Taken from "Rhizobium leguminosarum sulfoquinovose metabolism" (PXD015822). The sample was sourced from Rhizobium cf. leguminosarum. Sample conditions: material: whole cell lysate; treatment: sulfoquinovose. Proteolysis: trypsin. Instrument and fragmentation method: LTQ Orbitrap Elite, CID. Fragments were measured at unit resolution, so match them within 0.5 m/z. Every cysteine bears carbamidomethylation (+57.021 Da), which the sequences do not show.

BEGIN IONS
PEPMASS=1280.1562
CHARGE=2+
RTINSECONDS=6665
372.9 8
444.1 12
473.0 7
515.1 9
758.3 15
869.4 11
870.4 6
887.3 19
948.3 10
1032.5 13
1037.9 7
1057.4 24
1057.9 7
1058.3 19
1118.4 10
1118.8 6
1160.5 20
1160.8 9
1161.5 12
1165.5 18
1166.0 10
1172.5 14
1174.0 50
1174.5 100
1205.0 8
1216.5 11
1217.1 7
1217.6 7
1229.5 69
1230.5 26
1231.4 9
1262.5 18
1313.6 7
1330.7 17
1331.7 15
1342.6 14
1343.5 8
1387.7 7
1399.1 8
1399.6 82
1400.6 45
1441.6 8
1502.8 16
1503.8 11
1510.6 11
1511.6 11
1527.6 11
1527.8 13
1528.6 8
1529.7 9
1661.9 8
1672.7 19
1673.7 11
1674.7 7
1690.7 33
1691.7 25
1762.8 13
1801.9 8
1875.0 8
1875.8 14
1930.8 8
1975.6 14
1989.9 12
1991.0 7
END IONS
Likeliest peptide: LVPFIDLAYQGLGDGLEQDAAPTR
Confidence: 0.99
Elemental formula: C115H179N29O37
Error: -1.5 ppm
Matched intensity: 66%
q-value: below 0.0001
Residues the ladder does not order: L1-V2, P3-I5, L7-A8, G15-L16, Q18-D19, A21-R24
Peak assignments:
444.1 y4
515.1 y5
758.3 y7
869.4 b8 or y8-H2O
887.3 y8
1032.5 b9
1057.4 y10
1160.5 b10
1172.5 y11
1174.5 y22++
1229.5 y12
1230.5 y12 iso1
1313.6 b12-NH3
1330.7 b12
1331.7 b12 iso1
1342.6 y13
1343.5 y13 iso1
1387.7 b13
1399.6 y14
1400.6 y14 iso1
1502.8 b14
1503.8 b14 iso1
1510.6 y15-NH3
1511.6 y15-NH3 iso1
1527.8 y15
1672.7 b16 or y16-H2O
1690.7 y16
1691.7 y16 iso1
1801.9 b17
1875.0 y18
1989.9 y19
1991.0 y19 iso1